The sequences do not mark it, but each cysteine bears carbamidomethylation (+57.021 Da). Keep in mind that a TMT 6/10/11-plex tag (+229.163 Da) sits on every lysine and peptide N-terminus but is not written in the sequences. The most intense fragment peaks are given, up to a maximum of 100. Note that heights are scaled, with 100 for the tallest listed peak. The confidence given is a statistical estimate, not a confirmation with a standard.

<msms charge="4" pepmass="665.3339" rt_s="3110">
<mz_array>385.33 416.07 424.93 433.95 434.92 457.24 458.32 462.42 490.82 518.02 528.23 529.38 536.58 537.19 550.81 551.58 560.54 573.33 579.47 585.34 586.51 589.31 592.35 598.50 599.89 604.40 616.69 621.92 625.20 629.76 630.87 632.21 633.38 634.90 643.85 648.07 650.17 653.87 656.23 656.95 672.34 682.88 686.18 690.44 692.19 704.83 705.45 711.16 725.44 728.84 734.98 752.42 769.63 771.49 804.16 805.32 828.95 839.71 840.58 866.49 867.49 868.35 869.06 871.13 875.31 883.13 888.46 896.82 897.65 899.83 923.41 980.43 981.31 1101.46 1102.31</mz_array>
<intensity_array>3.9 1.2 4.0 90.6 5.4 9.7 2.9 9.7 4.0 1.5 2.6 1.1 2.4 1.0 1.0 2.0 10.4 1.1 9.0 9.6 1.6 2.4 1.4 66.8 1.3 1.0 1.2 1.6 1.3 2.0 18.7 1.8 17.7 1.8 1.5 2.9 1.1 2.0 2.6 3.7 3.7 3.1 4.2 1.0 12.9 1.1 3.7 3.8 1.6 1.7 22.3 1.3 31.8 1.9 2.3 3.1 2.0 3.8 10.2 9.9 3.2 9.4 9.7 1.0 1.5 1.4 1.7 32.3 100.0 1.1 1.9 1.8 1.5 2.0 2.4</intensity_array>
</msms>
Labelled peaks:
- y5, 457.24
- y6, 528.23
- y7, 585.34
- y8, 672.34
- y9, 769.63
- y9^2, 385.33
- y10, 866.49
- y10^2, 433.95
- y11^2, 462.42
- y12^2, 490.82
- b9^2, 633.38
- b17^2, 868.35
- b17^3, 579.47
- b18^2, 896.82
- b18^3, 598.50
- b19^3, 630.87
- b21^3, 692.19
- b23^3, 734.98
- b16^3 or b3, 560.54
- y5+i, 458.32
- y6+i, 529.38
- y7+i, 586.51
- y10+i, 867.49
ID: CGLDRPSHLGGGGGGAGGPPSGAPGGAR, 99%
Formula: C106[13C]4H177N38[15N]O36S
Cleavages seen: 9 of 27
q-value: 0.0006
From protein: Transcription initiation factor TFIID subunit 15 (PAPYR_3551, A0ABQ8ULV8)
Protein positions: 157-184
Organism: Paratrimastix pyriformis
Residues the ladder does not order: C1-L9, G10-A16, P24-R28

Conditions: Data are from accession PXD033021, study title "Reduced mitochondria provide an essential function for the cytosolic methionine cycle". Biological source: Paratrimastix pyriformis. The enzyme used for digestion was trypsin. The mass spectrometer used was Orbitrap Fusion, with CID as the fragmentation method. Low-resolution MS/MS; allow 0.5 m/z on fragment masses.